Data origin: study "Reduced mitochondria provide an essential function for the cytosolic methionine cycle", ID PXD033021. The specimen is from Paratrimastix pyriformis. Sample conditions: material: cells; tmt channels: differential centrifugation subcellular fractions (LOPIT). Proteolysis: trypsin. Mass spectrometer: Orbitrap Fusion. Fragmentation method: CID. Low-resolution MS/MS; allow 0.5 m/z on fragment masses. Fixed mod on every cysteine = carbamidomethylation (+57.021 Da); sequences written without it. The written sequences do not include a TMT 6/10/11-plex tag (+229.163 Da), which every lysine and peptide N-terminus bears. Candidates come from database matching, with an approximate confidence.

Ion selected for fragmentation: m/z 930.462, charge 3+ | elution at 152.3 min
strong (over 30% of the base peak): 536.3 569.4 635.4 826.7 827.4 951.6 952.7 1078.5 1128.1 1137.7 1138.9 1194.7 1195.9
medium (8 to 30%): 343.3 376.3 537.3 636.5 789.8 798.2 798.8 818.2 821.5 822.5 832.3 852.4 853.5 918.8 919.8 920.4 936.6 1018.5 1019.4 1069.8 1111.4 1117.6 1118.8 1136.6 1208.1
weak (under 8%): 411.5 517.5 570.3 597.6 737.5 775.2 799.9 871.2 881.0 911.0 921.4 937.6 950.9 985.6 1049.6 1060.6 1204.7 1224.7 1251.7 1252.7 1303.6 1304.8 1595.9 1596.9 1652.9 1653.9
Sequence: LPEPADVWGPSCDSLDWVCK
Confidence: 99%
Elemental formula: C119[13C]8H191N27[15N]2O37S2 | Monoisotopic mass: 2788.3606 Da | Matched intensity: 68% | Backbone bonds with an ion: 15 of 19 | Protein: ornithine decarboxylase (PAPYR_4809, A0ABQ8UNI4) | Organism: Paratrimastix pyriformis | Residues the ladder does not order: P2-E3, P4-A5, P10-C12
Marked peaks:
376.3,y1+ +K
536.3,y2+ +C
635.4,y3+ +V
821.5,y4+ +W
411.5,y4++
936.6,y5+ +D
1049.6,y6+ +L
1136.6,y7+ +S
1251.7,y8+ +D
1595.9,y11+ +PSC
798.8,y11++
1652.9,y12+ +G
826.7,y12++
919.8,y13++ +W
1111.4,y17++
343.3,b1+ +L
569.4,b3+ +PE
737.5,b5+ +PA
852.4,b6+ +D
951.6,b7+ +V
1137.7,b8+ +W
1194.7,b9+ +G
1653.9,b13+
871.2,b14++ +S
1208.1,b19++
911.0,y13-H2O++
1118.8,b18-H2O++
1018.5,y15-NH3++ or y15-H2O++
537.3,y2+ M+1
570.3,b3+ M+1
636.5,y3+ M+1
822.5,y4+ M+1
853.5,b6+ M+1
937.6,y5+ M+1
952.7,b7+ M+1
1138.9,b8+ M+1
1195.9,b9+ M+1
1252.7,y8+ M+1
1596.9,y11+ M+1